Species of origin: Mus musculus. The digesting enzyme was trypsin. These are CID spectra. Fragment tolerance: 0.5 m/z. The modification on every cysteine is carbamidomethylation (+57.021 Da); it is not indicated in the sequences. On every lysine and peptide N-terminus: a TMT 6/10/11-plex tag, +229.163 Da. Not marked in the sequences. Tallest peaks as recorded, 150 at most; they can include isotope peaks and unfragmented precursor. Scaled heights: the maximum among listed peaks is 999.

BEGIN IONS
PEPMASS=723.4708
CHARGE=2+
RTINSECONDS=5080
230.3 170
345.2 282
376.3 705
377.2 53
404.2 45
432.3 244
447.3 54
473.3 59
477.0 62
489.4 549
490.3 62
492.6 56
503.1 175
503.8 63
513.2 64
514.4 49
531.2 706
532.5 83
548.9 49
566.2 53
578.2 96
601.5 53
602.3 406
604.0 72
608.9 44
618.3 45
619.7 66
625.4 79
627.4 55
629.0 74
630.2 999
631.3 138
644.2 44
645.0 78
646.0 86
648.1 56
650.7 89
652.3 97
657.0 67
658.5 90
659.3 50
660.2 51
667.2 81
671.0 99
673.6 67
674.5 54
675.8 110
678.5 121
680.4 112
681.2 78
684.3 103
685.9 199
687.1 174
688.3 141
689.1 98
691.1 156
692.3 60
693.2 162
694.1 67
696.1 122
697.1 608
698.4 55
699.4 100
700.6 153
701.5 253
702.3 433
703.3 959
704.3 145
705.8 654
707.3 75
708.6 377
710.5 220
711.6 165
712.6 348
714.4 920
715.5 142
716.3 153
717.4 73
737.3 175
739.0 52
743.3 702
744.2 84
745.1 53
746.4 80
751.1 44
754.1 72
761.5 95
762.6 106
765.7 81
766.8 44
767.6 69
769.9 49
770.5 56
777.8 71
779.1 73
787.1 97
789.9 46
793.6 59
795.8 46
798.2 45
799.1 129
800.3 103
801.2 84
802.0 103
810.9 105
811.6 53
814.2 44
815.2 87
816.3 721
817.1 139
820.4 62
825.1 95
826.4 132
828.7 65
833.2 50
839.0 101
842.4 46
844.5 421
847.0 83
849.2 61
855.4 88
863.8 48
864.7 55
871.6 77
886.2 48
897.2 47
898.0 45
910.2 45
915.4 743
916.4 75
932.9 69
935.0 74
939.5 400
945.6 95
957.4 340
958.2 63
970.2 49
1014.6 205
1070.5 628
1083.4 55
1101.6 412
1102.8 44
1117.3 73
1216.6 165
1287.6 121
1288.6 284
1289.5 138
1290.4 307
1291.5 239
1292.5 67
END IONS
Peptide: DSVVLTLLK (confidence 0.99)
Mods: only the fixed ones | Formula: C61[13C]8H122N12[15N]2O18 | Theoretical neutral mass: 1444.9271 Da | Explained intensity: 48% | Bond coverage: 8 of 8 | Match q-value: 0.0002 | Observed mass: 1444.927 Da | Order not fixed by the main ion series: none
Interpreted peaks: 630.2: b4+, 703.3: y4+, 714.4: precursor-H2O++, 915.4: y6+, 816.3: y5+, 531.2: b3+, 376.3: y1+, 743.3: b5+, 1070.5: b8+, 489.4: y2+, 844.5: b6+, 1101.6: y8+, 602.3: y3+, 939.5: b7-H2O+, 957.4: b7+, 345.2: b1+, 432.3: b2+, 1014.6: y7+, 503.1: a3+, 704.3: y4+ M+1, 817.1: y5+ M+1, 631.3: b4+ M+1, 826.4: b6-H2O+, 744.2: b5+ M+1, 916.4: y6+ M+1, 513.2: b3-H2O+, 958.2: b7+ M+1, 490.3: y2+ M+1, 377.2: y1+ M+1, 404.2: a2+, 1102.8: y8+ M+1